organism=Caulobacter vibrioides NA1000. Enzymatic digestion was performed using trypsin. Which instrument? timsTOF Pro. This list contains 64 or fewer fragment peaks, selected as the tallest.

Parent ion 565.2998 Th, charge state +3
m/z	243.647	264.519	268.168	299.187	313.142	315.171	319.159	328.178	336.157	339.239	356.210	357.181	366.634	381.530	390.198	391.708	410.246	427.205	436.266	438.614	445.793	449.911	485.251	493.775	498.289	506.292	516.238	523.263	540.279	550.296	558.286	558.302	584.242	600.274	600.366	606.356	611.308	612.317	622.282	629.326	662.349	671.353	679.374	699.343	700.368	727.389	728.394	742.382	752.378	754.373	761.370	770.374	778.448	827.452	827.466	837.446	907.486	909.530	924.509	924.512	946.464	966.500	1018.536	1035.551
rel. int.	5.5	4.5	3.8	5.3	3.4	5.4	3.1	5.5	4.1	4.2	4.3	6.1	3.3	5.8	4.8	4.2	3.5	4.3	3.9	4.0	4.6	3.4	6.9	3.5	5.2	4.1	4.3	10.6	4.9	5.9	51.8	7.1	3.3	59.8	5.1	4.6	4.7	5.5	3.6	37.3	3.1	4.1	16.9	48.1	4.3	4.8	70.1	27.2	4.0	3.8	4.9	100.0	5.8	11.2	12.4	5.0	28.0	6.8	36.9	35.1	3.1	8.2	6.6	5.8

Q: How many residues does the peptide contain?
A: 18 residues.

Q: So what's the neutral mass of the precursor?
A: Take the m/z, subtract 1.00728, multiply what remains by 3, and you get 1692.878 Da.

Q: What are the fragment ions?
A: y3 +GDK 319.159; y4 +A 390.198; y6 +PA 558.286; y7 +A 629.326; y7++ 315.171; y8 +V 728.394; y9 +V 827.466; y10 +P 924.512; y11++ +A 498.289; b3 +RAA 299.187; b4 +G 356.210; b5 +E 485.251; b6 +D 600.274; b7 +V 699.343; b8 +A 770.374; b10 +PV 966.500; y6-H2O 540.279; y7-H2O 611.308; y10-NH3 907.486; b8-H2O 752.378; b15-H2O++ 679.374; a8 742.382; internal VAP 268.168

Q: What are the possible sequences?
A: RAAGEDVAPVVAPAAGDK
Match confidence: almost certain, 99%

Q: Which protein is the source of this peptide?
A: Poly(3-hydroxyalkanoate) polymerase (CCNA_01444, A0A0H3C9D4), residues 165 to 182.

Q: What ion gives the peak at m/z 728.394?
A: The peak at m/z 728.394 is y8: the last 8 residues (VAPAAGDK), charge 1+.

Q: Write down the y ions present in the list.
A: y3, y4, y6, y7, y8, y9, y10 and y11.